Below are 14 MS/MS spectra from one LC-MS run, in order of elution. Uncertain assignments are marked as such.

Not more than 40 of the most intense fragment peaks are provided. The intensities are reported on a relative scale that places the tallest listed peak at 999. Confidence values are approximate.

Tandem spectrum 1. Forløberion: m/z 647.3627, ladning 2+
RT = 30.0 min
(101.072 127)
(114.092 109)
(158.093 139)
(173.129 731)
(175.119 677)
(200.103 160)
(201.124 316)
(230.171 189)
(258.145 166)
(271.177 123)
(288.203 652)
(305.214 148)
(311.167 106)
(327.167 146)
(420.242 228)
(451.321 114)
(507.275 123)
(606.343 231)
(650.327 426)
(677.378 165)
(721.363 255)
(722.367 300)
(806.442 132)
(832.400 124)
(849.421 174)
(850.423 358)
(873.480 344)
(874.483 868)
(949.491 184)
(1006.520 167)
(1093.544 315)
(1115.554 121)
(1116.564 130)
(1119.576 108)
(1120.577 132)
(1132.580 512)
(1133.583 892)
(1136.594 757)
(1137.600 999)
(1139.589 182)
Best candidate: (tmtpro)-DSVAQAELR via the M+1 peak (0.99)
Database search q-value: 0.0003 | Measured neutral mass: 1292.711 Da (M+1 peak)
Peak identities: y1 = 175.119 | y2 = 288.203 | y8 = 873.480 | b1 = 420.242 | b2 = 507.275 | b3 = 606.343 | b4 = 677.378 | y1-NH3 = 158.093 | y2-NH3 = 271.177 | int. SVA = 258.145 | imm(Q) = 101.072 | tag ion = 305.214 | y8 13C = 874.483

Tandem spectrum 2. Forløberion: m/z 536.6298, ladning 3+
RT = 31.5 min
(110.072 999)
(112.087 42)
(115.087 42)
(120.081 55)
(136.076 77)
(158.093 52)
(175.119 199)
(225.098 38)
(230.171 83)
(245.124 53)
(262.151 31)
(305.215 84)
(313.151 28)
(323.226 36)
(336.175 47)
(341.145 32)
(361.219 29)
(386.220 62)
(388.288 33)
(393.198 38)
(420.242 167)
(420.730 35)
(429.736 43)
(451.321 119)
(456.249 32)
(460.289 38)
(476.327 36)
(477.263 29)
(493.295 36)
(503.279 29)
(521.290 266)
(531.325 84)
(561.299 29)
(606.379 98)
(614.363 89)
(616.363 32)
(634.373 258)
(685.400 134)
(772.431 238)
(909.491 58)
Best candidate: (tmtpro)-DTLHSAM(ox)AVVSR via the M+1 peak (0.90)
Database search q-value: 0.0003 | Measured neutral mass: 1606.868 Da (M+1 peak)
Peak identities: y1 = 175.119 | y2 = 262.151 | y3 = 361.219 | y4 = 460.289 | y5 = 531.325 | b1 = 420.242 | b2 = 521.290 | b3 = 634.373 | b4^2 = 386.220 | b5^2 = 429.736 | y1-NH3 = 158.093 | y2-NH3 = 245.124 | y6-CH4SO = 614.363 | y7-CH4SO = 685.400 | y8-CH4SO = 772.431 | y9-CH4SO = 909.491 | b2-H2O = 503.279 | b3-H2O = 616.363 | b5-H2O^2 = 420.730 | b6-H2O^2 = 456.249 | a2 = 493.295 | a3 = 606.379 | int. HS = 225.098 | imm(H) = 110.072 | imm(R-NH3) = 112.087 | tag ion = 305.215

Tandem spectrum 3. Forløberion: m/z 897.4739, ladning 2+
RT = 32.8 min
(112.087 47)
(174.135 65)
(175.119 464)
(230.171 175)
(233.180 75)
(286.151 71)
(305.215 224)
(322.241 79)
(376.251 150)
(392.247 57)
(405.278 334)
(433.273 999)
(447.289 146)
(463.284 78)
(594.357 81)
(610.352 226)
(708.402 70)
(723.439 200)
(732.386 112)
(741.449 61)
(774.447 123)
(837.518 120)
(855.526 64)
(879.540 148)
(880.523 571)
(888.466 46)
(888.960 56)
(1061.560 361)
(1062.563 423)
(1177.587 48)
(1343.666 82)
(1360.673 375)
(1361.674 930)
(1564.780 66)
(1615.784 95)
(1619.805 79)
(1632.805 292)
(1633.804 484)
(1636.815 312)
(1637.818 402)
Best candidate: (tmtpro)-QPSDASETTGLVQR via the M+1 peak (0.80)
Measured neutral mass: 1792.933 Da (M+1 peak)
Peak identities: y1 = 175.119 | y7 = 774.447 | y10 = 1061.560 | y13 = 1360.673 | b1 = 433.273 | b4 = 732.386 | y2-NH3 = 286.151 | a1 = 405.278 | prec-NH3^2 = 888.466 | imm(R-NH3) = 112.087 | tag ion = 305.215 | prec-NH3^2 13C = 888.960 | y10 13C = 1062.563 | y13 13C = 1361.674

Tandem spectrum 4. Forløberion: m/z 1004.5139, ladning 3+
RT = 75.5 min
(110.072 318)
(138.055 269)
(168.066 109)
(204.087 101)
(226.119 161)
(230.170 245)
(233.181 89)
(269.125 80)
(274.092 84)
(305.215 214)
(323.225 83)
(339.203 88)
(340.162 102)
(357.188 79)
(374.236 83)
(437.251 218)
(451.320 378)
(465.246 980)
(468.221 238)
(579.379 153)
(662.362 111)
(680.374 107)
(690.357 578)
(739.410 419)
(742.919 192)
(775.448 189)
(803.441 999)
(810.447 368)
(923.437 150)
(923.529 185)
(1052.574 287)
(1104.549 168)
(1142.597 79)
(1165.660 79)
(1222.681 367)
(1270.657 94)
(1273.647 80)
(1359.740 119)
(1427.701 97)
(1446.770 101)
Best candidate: (tmtpro)-C(cam)PQLPGGGAQMYSHGIELAC(cam)QK(tmtpro) via the M+1 peak (0.99)
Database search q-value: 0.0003 | Measured neutral mass: 3010.520 Da (M+1 peak)
Peak identities: y1 = 451.320 | y2 = 579.379 | y3 = 739.410 | y4 = 810.447 | y5 = 923.529 | y6 = 1052.574 | y7 = 1165.660 | y8 = 1222.681 | y9 = 1359.740 | y9^2 = 680.374 | y10 = 1446.770 | y18^2 = 1104.549 | y21^2 = 1273.647 | b1 = 465.246 | b3 = 690.357 | b4 = 803.441 | b9 = 1142.597 | b10 = 1270.657 | b15^2 = 923.437 | a1 = 437.251 | a3 = 662.362 | a4 = 775.448 | int. PQ = 226.119 | int. PGGG = 269.125 | int. PQL = 339.203 | int. PGGGA = 340.162 | int. PGGGAQ = 468.221 | imm(H) = 110.072 | tag ion = 305.215

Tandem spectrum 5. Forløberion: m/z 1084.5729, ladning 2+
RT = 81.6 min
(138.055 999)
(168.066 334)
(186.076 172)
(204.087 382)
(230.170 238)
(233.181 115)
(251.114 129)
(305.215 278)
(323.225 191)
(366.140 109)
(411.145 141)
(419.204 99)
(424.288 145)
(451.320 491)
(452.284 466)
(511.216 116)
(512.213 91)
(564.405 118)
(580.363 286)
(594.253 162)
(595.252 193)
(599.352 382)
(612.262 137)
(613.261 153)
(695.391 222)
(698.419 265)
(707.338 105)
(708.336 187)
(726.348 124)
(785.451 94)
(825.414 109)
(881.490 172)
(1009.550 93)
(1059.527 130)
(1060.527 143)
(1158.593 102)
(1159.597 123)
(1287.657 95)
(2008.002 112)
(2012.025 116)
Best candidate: (tmtpro)-FFVSC(cam)NVQSVDEK(tmtpro) via the M+1 peak (0.99)
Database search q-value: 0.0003 | Measured neutral mass: 2167.131 Da (M+1 peak)
Peak identities: y1 = 451.320 | y2 = 580.363 | y3 = 695.391 | y5 = 881.490 | y6 = 1009.550 | b1 = 452.284 | b2 = 599.352 | b3 = 698.419 | b4 = 785.451 | b6 = 1059.527 | b7 = 1158.593 | a1 = 424.288 | tag ion = 305.215 | b6 13C = 1060.527 | b7 13C = 1159.597

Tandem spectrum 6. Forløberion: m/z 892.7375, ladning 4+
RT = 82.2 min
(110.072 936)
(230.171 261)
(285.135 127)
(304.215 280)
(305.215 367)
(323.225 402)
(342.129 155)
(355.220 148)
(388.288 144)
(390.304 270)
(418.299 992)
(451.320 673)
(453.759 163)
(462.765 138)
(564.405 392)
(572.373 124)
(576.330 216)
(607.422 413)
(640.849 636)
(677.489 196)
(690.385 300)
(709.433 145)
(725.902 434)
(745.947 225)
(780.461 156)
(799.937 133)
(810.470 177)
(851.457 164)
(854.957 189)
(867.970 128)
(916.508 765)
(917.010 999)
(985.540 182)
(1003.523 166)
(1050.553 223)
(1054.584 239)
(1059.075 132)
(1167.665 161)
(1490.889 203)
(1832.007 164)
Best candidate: (tmtpro)-LPGHAGSINEVAFHPDEPIIISASSDK(tmtpro)R via the M+2 peak (0.99)
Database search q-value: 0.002 | Measured neutral mass: 3566.921 Da (M+2 peak)
Peak identities: y2 = 607.422 | y2^2 = 304.215 | y7 = 1054.584 | y8 = 1167.665 | y11 = 1490.889 | y11^2 = 745.947 | y12^2 = 810.470 | b1 = 418.299 | b3 = 572.373 | b4 = 709.433 | b4^2 = 355.220 | b7^2 = 462.765 | b9^2 = 576.330 | b10^2 = 640.849 | b11^2 = 690.385 | b12^2 = 725.902 | b14^2 = 867.970 | b7-H2O^2 = 453.759 | a1 = 390.304 | int. FH = 285.135 | int. PDE = 342.129 | imm(H) = 110.072 | tag ion = 305.215

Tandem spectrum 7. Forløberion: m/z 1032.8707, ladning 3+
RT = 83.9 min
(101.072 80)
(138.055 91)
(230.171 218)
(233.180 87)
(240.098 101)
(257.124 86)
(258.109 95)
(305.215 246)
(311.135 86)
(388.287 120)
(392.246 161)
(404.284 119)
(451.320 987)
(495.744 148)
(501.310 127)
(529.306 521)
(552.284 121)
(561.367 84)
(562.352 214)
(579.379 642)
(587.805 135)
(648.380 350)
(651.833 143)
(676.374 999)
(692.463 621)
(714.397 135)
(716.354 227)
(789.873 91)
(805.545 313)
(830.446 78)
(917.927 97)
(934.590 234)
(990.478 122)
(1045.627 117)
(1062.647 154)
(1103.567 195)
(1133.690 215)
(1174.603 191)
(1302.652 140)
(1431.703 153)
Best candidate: (tmtpro)-SHFPGC(cam)LAQEM(ox)QQQAQELLQK(tmtpro) via the M+1 peak (0.99)
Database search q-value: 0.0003 | Measured neutral mass: 3095.590 Da (M+1 peak)
Peak identities: y1 = 451.320 | y2 = 579.379 | y3 = 692.463 | y4 = 805.545 | y5 = 934.590 | y6 = 1062.647 | y7 = 1133.690 | b1 = 392.246 | b2 = 529.306 | b3 = 676.374 | b5 = 830.446 | b6 = 990.478 | b6^2 = 495.744 | b7 = 1103.567 | b7^2 = 552.284 | b8 = 1174.603 | b8^2 = 587.805 | b9 = 1302.652 | b9^2 = 651.833 | b10 = 1431.703 | b10^2 = 716.354 | b11^2 = 789.873 | b13^2 = 917.927 | y2-H2O = 561.367 | y2-NH3 = 562.352 | y6-NH3 = 1045.627 | a2 = 501.310 | a3 = 648.380 | int. QE-H2O = 240.098 | int. QQ = 257.124 | int. QE = 258.109 | imm(Q) = 101.072 | tag ion = 305.215

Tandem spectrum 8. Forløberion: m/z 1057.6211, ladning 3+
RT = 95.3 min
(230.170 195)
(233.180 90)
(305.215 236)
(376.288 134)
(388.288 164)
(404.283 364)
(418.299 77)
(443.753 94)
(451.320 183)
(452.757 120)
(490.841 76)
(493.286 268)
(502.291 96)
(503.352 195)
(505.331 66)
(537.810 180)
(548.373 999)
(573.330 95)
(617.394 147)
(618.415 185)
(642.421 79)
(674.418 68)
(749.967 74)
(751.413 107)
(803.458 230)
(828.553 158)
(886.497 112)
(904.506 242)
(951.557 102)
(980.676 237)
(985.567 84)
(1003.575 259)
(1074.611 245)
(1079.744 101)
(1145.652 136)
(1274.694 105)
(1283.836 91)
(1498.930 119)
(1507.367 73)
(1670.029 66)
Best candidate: (tmtpro)-VVNGETVAAENLGITNGFVK(tmtpro)PK(tmtpro) via the M+1 peak (0.98)
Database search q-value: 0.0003 | Measured neutral mass: 3169.841 Da (M+1 peak)
Peak identities: y1 = 451.320 | y2 = 548.373 | y3 = 980.676 | y3^2 = 490.841 | y4 = 1079.744 | y6 = 1283.836 | y6^2 = 642.421 | y8 = 1498.930 | y8^2 = 749.967 | b1 = 404.283 | b2 = 503.352 | b3 = 617.394 | b4 = 674.418 | b5 = 803.458 | b6 = 904.506 | b7 = 1003.575 | b8 = 1074.611 | b9 = 1145.652 | b10 = 1274.694 | b6-H2O = 886.497 | b7-H2O = 985.567 | a1 = 376.288 | tag ion = 305.215

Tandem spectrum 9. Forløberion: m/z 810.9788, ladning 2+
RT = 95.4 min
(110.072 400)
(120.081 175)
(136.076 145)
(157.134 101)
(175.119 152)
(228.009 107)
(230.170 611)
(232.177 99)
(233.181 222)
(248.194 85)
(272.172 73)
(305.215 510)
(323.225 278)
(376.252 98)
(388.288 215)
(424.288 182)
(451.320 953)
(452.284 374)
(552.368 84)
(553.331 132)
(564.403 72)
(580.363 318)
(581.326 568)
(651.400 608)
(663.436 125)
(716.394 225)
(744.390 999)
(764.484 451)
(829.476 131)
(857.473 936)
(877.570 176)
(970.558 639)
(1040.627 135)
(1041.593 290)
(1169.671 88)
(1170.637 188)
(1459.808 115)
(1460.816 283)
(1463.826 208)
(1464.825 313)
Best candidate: (tmtpro)-FEYIIAEK(tmtpro) (0.99)
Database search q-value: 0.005 | Measured neutral mass: 1619.943 Da
Peak identities: y1 = 451.320 | y2 = 580.363 | y3 = 651.400 | y4 = 764.484 | y5 = 877.570 | y6 = 1040.627 | y7 = 1169.671 | b1 = 452.284 | b2 = 581.326 | b3 = 744.390 | b4 = 857.473 | b5 = 970.558 | b6 = 1041.593 | b7 = 1170.637 | a1 = 424.288 | a2 = 553.331 | a3 = 716.394 | a4 = 829.476 | imm(F) = 120.081 | imm(Y) = 136.076 | tag ion = 305.215

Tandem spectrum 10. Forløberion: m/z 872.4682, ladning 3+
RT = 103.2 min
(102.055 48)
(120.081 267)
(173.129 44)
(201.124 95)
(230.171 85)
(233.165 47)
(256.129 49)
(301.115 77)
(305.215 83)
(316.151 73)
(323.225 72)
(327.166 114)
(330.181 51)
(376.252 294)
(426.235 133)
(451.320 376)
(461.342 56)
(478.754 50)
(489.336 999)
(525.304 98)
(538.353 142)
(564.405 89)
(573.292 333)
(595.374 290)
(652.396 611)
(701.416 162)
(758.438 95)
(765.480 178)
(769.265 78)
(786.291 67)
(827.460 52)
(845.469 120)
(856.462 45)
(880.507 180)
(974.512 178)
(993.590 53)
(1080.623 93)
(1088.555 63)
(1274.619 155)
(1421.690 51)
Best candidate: (tmtpro)-AIPDGSENGEFLSLDLGGSK(tmtpro) via the M+1 peak (0.99)
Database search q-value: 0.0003 | Measured neutral mass: 2614.383 Da (M+1 peak)
Peak identities: y1 = 451.320 | y2 = 538.353 | y3 = 595.374 | y4 = 652.396 | y5 = 765.480 | y6 = 880.507 | y7 = 993.590 | y8 = 1080.623 | b1 = 376.252 | b2 = 489.336 | b4 = 701.416 | b5 = 758.438 | b6 = 845.469 | b7 = 974.512 | b8 = 1088.555 | b10 = 1274.619 | b11 = 1421.690 | b6-H2O = 827.460 | a2 = 461.342 | int. LS-CO = 173.129 | int. LS = 201.124 | int. ENG = 301.115 | int. SLD = 316.151 | imm(E) = 102.055 | imm(F) = 120.081 | tag ion = 305.215

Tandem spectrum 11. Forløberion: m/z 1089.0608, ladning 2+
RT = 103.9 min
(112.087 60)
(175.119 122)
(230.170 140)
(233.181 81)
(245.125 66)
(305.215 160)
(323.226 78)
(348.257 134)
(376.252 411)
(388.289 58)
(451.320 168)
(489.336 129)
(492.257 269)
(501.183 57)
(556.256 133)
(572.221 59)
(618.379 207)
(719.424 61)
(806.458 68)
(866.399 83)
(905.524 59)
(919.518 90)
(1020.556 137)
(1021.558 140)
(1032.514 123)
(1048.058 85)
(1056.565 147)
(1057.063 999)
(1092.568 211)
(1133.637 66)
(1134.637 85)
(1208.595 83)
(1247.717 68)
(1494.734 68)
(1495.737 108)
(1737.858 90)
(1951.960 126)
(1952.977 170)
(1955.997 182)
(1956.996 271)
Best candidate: (tmtpro)-ALETSVDLITTGDFM(ox)SR via the M+1 peak (0.99)
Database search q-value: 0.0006 | Measured neutral mass: 2176.107 Da (M+1 peak)
Peak identities: y1 = 175.119 | y4 = 556.256 | b1 = 376.252 | b2 = 489.336 | b3 = 618.379 | b4 = 719.424 | b5 = 806.458 | b6 = 905.524 | b7 = 1020.556 | b8 = 1133.637 | y2-NH3 = 245.125 | y4-CH4SO = 492.257 | y8-CH4SO = 866.399 | y10-CH4SO = 1092.568 | a1 = 348.257 | prec-CH4SO^2 = 1056.565 | imm(R-NH3) = 112.087 | tag ion = 305.215 | b7 13C = 1021.558 | prec-CH4SO^2 13C = 1057.063 | b8 13C = 1134.637

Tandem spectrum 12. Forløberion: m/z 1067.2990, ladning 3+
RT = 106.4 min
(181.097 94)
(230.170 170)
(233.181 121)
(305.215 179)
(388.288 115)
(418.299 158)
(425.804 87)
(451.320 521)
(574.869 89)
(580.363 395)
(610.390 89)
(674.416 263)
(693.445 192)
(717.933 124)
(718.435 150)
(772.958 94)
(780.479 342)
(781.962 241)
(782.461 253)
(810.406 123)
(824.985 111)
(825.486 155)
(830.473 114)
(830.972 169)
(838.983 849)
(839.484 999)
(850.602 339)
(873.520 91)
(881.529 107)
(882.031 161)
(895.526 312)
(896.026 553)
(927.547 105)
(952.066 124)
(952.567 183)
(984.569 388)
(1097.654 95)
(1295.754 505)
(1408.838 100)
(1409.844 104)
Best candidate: (tmtpro)-LK(tmtpro)PSNAQSQNILPTIGFSIEK(tmtpro) via the M+2 peak (0.99)
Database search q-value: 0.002 | Measured neutral mass: 3198.875 Da (M+2 peak)
Peak identities: y1 = 451.320 | y2 = 580.363 | y3 = 693.445 | y4 = 780.479 | y5 = 927.547 | y6 = 984.569 | y7 = 1097.654 | y9 = 1295.754 | y10 = 1408.838 | b1 = 418.299 | b2 = 850.602 | b2^2 = 425.804 | b5^2 = 574.869 | b6^2 = 610.390 | b7^2 = 674.416 | b8^2 = 717.933 | b9^2 = 781.962 | b10^2 = 838.983 | b11^2 = 895.526 | b12^2 = 952.066 | b9-H2O^2 = 772.958 | b10-NH3^2 = 830.473 | tag ion = 305.215 | b8^2 13C = 718.435 | b9^2 13C = 782.461 | b10-NH3^2 13C = 830.972 | b10^2 13C = 839.484 | b11^2 13C = 896.026 | b12^2 13C = 952.567 | y10 13C = 1409.844

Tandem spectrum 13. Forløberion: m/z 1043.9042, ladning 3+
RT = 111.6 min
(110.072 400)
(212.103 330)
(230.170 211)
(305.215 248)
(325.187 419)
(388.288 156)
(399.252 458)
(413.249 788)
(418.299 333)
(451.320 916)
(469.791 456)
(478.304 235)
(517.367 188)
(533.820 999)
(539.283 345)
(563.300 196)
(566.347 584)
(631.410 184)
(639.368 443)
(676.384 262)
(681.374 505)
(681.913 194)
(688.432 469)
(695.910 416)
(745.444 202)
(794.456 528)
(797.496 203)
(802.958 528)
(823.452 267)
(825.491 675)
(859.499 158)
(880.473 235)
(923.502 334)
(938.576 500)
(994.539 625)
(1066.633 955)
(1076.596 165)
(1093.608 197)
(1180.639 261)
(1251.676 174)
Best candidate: (tmtpro)-IVNGHLQPNLVDLC(cam)ASVAELDDK(tmtpro) via the M+1 peak (0.99)
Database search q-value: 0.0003 | Measured neutral mass: 3128.691 Da (M+1 peak)
Peak identities: y1 = 451.320 | y2 = 566.347 | y3 = 681.374 | y4 = 794.456 | y5 = 923.502 | y6 = 994.539 | y7 = 1093.608 | y8 = 1180.639 | y9 = 1251.676 | b1 = 418.299 | b2 = 517.367 | b3 = 631.410 | b4 = 688.432 | b5 = 825.491 | b5^2 = 413.249 | b6 = 938.576 | b6^2 = 469.791 | b7 = 1066.633 | b7^2 = 533.820 | b9^2 = 639.368 | b10^2 = 695.910 | b11^2 = 745.444 | b12^2 = 802.958 | b13^2 = 859.499 | a5 = 797.496 | int. PN = 212.103 | int. PNL = 325.187 | int. PNLVD = 539.283 | imm(H) = 110.072 | tag ion = 305.215

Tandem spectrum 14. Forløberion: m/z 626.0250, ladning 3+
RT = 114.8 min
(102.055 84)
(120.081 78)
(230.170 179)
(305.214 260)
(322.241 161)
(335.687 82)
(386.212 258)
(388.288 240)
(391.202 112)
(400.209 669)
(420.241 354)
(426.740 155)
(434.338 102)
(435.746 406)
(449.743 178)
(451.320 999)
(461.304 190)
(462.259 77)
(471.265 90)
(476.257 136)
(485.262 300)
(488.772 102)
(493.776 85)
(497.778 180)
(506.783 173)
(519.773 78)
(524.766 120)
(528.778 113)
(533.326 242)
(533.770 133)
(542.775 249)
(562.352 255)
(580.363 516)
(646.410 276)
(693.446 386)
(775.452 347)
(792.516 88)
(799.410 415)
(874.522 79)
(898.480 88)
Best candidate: (tmtpro)-DLLEVADVLEK(tmtpro) plus an aluminium ion in place of three protons (+23.958 Da), site not determined (0.90)
Measured neutral mass: 1875.053 Da
Peak identities: y1 = 451.320 | y2 = 580.363 | y3 = 693.446 | y4 = 792.516 | b1 = 420.241 | b2 = 533.326 | b3 = 646.410 | b4 = 799.410 | b5 = 898.480 | y2-H2O = 562.352 | imm(E) = 102.055 | tag ion = 305.214

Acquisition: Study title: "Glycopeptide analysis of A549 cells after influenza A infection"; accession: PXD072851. Protein digestion was performed with trypsin. Fragmentation technique: HCD.